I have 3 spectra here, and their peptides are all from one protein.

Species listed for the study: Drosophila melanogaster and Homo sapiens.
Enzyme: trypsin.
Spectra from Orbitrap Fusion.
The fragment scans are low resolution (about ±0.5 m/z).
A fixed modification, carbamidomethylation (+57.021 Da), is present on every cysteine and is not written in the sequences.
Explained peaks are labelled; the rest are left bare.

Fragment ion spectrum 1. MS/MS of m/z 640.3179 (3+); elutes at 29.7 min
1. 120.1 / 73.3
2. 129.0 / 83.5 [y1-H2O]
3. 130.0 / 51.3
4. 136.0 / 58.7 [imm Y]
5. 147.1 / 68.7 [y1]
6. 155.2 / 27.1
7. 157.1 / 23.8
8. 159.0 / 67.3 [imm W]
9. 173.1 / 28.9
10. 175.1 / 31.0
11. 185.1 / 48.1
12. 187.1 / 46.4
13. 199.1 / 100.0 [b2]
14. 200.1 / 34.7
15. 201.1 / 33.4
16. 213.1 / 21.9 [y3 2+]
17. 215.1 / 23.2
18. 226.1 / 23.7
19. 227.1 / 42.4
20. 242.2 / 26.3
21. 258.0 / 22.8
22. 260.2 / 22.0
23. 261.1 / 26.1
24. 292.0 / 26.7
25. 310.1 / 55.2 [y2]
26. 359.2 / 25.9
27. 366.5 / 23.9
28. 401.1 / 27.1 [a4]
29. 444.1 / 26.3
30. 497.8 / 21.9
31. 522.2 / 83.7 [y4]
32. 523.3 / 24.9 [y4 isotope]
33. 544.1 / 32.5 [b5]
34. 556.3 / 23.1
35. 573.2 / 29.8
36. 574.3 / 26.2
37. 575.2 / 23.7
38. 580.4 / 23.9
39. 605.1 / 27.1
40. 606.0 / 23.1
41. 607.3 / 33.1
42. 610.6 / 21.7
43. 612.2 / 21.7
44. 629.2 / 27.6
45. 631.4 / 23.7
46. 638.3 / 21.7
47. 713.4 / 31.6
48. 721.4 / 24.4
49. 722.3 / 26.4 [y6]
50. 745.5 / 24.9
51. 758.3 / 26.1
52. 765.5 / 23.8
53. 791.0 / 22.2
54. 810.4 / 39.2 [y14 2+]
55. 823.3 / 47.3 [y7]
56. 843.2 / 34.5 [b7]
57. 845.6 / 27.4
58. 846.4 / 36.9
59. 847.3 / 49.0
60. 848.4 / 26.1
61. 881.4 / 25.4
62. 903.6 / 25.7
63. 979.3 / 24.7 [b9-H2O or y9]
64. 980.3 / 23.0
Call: TPTEDIWPGVTSLPDYK (0.99)

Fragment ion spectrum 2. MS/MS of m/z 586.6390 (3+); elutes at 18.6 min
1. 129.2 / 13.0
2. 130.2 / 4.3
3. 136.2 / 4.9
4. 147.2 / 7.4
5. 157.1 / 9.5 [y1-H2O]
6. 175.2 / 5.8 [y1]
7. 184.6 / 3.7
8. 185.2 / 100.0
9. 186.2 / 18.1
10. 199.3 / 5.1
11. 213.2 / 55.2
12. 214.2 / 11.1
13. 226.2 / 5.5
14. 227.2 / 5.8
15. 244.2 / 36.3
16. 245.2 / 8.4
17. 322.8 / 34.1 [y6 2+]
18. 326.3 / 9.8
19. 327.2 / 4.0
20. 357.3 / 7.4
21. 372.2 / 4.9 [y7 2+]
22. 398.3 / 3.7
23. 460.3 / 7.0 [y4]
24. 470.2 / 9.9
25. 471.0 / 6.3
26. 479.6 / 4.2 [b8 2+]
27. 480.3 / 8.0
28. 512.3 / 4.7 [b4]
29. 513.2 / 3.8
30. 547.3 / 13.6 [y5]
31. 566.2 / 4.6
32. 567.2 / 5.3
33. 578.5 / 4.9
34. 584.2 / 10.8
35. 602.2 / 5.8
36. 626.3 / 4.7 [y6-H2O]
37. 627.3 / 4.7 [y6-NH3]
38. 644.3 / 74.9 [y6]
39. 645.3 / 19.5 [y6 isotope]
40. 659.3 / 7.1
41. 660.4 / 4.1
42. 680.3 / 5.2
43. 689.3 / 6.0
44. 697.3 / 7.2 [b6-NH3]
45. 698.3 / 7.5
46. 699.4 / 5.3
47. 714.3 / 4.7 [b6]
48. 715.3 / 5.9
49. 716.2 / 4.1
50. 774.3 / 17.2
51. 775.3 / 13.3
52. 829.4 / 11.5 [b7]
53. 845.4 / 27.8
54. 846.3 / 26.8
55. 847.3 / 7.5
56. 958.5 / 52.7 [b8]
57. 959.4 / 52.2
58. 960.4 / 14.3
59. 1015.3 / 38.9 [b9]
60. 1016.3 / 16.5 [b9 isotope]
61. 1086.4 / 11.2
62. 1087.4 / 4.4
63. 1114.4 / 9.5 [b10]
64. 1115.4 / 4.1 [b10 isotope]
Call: IRLESDDEGVPSTAIR (0.99)

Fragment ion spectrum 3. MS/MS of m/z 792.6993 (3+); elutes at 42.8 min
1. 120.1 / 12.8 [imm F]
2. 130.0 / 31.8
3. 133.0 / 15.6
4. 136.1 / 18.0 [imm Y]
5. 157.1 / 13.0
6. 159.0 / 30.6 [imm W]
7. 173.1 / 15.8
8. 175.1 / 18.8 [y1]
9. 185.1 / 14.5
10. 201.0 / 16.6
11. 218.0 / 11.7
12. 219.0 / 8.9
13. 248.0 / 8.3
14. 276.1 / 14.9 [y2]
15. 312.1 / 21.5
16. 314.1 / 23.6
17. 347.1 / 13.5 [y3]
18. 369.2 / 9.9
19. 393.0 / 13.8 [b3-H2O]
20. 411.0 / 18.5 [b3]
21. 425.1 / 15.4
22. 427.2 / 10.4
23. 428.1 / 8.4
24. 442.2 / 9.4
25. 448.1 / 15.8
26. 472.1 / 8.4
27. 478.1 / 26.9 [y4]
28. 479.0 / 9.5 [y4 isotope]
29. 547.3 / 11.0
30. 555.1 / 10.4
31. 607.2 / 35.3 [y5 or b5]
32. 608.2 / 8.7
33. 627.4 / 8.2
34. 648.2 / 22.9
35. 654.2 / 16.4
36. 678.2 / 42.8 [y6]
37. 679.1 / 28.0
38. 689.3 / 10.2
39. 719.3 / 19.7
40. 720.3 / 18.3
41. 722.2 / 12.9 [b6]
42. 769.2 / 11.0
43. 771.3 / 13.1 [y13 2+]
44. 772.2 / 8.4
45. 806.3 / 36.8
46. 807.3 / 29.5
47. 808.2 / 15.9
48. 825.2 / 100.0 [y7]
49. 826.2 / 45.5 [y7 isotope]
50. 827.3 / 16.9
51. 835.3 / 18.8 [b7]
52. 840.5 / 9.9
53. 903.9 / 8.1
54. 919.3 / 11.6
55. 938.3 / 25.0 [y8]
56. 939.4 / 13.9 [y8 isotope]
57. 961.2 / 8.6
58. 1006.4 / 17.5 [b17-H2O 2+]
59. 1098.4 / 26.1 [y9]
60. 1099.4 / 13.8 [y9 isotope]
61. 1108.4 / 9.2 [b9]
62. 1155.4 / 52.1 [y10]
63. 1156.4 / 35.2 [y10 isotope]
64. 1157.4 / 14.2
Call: YSCPVDIWSIGCIFAEMATR (0.99)

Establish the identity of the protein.
Cyclin-dependent kinase 1 (Cdk1, P23572, Drosophila melanogaster).

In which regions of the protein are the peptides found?
IRLESDDEGVPSTAIR (35-50), YSCPVDIWSIGCIFAEMATR (181-200), TPTEDIWPGVTSLPDYK (222-238).

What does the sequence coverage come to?
18% of the sequence (53 out of 297 residues).